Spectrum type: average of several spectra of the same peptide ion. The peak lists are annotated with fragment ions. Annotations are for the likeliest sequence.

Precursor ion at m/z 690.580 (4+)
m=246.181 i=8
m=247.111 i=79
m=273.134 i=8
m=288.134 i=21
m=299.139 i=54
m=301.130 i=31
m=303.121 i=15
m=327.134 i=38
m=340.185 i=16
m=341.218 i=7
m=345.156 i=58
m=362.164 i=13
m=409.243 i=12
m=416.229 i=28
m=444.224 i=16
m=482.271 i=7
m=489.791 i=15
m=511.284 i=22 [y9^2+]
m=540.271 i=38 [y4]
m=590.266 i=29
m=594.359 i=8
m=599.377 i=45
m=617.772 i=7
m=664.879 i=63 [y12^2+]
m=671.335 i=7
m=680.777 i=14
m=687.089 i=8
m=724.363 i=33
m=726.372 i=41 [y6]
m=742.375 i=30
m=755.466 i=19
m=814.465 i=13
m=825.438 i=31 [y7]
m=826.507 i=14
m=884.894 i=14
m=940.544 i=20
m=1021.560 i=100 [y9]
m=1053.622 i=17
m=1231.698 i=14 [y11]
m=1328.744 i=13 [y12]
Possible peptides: {"N[+0.9840]DLRQQLT[+79.9663]ET[+79.9663]APPLPVVSVPHMR": "90%"}
Molecular formula: C113H189N33O41P2S
Calculated monoisotopic mass: 2758.2915 Da
Bonds covered: 6 of 22
Order not shown by the fragments: N1-A11, P13-L14, P15-V16, S18-V19, P20-R23

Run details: This one is from Escherichia coli. Ion dissociation was performed by HCD.